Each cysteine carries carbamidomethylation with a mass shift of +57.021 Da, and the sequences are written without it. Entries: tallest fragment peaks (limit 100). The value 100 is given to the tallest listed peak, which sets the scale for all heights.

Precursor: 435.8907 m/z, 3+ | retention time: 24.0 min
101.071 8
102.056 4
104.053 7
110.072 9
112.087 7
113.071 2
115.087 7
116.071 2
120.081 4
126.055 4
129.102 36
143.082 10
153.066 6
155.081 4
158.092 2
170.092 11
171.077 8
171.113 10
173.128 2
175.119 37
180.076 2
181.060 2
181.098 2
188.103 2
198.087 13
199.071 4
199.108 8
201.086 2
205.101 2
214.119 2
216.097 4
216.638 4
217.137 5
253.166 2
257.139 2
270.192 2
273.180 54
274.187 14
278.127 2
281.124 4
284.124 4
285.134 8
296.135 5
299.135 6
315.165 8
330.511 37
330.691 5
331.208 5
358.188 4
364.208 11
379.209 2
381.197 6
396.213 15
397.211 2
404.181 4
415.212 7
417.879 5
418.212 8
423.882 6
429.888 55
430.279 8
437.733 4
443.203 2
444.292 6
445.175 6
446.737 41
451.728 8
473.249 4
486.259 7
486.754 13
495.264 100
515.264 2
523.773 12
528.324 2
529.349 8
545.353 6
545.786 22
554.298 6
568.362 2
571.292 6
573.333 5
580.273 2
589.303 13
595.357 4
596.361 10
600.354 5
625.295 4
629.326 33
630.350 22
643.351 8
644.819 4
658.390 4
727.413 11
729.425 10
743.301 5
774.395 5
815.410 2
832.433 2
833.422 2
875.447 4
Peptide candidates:
#1 QSTPTMDLTRR - 0.99
Theoretical neutral mass: 1304.6507 Da; Precursor mass error: -0.3 ppm; Explained intensity: 55%; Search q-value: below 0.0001; Source protein: Acyl-CoA dehydrogenase (FRAAL0379, Q0RTP3); Taxon: Frankia alni; Measured neutral mass: 1304.650 Da
Ion assignments: [(175.119, "y1"), (216.638, "y3^2"), (545.353, "y4"), (273.180, "y4^2"), (330.691, "y5^2"), (396.213, "y6^2"), (446.737, "y7^2"), (495.264, "y8^2"), (330.511, "y8^3"), (545.786, "y9^2"), (589.303, "y10^2"), (216.097, "b2"), (158.092, "y1-NH3"), (528.324, "y4-NH3"), (643.351, "y5-NH3"), (774.395, "y6-NH3"), (875.447, "y7-NH3"), (437.733, "y7-H2O^2"), (486.259, "y8-H2O^2"), (486.754, "y8-NH3^2"), (198.087, "b2-H2O"), (199.071, "b2-NH3"), (299.135, "b3-H2O"), (743.301, "b7-H2O"), (101.071, "a1"), (188.103, "a2"), (429.888, "p-H2O^3"), (171.113, "internal-TP-CO"), (181.098, "internal-TP-H2O"), (199.108, "internal-TP"), (445.175, "internal-PTMD"), (104.053, "imm(M)"), (112.087, "imm(R-NH3)")]
Likely also present: GTHFHPGELVGR (3+), giving b3 296.135, y3 331.208, b4 443.203, y4 444.292, y5 573.333, y7 727.413

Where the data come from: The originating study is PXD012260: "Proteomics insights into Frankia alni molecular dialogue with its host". The sample was obtained from Frankia alni ACN14a. Experimental condition: strain: ACN14a. The digest was prepared with trypsin. The instrument used was Q Exactive.